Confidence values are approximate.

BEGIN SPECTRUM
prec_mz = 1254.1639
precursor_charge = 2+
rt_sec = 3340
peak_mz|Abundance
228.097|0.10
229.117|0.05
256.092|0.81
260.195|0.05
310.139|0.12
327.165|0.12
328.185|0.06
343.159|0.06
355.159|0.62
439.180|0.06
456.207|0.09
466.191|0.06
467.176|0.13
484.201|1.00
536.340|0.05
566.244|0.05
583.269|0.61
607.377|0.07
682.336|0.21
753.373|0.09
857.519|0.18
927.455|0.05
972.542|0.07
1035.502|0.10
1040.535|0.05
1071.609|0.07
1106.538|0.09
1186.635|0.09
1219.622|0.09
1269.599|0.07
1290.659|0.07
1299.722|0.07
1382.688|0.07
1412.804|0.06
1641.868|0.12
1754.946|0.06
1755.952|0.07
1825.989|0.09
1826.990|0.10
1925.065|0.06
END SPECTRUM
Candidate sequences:
* (+26)-DNVEVVAINDLLDVDHLAYLLK - strong
Calculated monoisotopic mass: 2506.3319 Da | Precursor error: -7.4 ppm | Explained intensity: 87% | Backbone bonds with an ion: 16 of 21 | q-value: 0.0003 | Species: Flavobacterium johnsoniae
Interpreted peaks: [(260.195, "y2"), (536.340, "y4"), (607.377, "y5"), (857.519, "y7"), (972.542, "y8"), (1071.609, "y9"), (1186.635, "y10"), (1299.722, "y11"), (1412.804, "y12"), (1641.868, "y14"), (1754.946, "y15"), (1825.989, "y16"), (1925.065, "y17"), (256.092, "b2"), (355.159, "b3"), (484.201, "b4"), (583.269, "b5"), (682.336, "b6"), (753.373, "b7"), (466.191, "b4-H2O"), (467.176, "b4-NH3"), (566.244, "b5-NH3"), (228.097, "a2"), (327.165, "a3"), (456.207, "a4"), (229.117, "int(VE)"), (328.185, "int(VEV)"), (343.159, "int(NVE)"), (1755.952, "y15 13C"), (1826.990, "y16 13C")]

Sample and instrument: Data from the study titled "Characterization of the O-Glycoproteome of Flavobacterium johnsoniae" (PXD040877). organism=Flavobacterium johnsoniae UW101. Recorded for this sample: strain: UW101; material: soluble fraction; extract: SDS-PAGE gel bands, trypsin digest. The protease here was trypsin. Run on Orbitrap Fusion Lumos.